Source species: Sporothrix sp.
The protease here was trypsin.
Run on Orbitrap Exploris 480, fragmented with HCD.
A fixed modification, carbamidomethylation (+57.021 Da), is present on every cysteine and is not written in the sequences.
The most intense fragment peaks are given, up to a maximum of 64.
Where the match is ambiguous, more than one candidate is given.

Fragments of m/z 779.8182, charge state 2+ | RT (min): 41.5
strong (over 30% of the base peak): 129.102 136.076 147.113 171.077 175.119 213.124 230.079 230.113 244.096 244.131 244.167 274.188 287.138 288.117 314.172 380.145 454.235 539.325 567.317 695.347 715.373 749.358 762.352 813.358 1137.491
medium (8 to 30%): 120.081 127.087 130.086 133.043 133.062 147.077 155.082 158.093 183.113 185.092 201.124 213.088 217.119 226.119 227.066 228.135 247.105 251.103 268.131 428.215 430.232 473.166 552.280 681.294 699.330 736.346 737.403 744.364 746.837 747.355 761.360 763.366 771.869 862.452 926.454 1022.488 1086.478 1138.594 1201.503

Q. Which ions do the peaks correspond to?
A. immonium C(cam) 133.043; immonium Y 136.076; y1-NH3+ 158.093; y1+ 175.119; b2+ 230.079; y2+ 274.188; b4+ 473.166; y4+ 552.280; y6-CH4SO+ 749.358; y6+ 813.358; y7+ 926.454; y8+ 1086.478; y9+ 1201.503

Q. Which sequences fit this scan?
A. NDQDCINM[Oxidation]YDVR
ID confidence: 0.99